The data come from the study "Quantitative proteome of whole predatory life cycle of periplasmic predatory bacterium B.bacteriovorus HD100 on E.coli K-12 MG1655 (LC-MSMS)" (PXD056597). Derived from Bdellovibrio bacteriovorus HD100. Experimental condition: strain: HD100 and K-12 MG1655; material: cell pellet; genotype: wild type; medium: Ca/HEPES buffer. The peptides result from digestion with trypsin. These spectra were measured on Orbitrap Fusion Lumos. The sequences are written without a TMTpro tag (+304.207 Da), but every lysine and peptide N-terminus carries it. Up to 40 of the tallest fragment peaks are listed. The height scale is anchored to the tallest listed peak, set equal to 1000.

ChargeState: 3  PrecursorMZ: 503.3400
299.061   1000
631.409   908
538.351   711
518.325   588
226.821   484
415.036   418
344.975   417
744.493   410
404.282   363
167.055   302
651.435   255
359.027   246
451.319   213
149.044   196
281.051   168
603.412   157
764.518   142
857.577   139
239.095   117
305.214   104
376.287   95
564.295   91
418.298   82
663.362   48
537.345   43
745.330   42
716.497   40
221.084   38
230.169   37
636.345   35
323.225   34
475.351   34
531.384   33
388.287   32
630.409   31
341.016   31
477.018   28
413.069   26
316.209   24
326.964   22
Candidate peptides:
- VNLILISK [firm]
Modified residues: only the fixed ones; Molecular formula: C58[13C]14H128N12[15N]4O17; Monoisotopic mass: 1506.9994 Da; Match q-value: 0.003; Species: Bdellovibrio bacteriovorus; Neutral mass: 1506.998 Da; Residues whose order the peaks leave open: none
Annotated peaks: 451.319 (y1) | 538.351 (y2) | 651.435 (y3) | 764.518 (y4) | 404.282 (b1) | 518.325 (b2) | 631.409 (b3) | 744.493 (b4) | 857.577 (b5) | 376.287 (a1) | 603.412 (a3) | 716.497 (a4) | 305.214 (cleaved tag)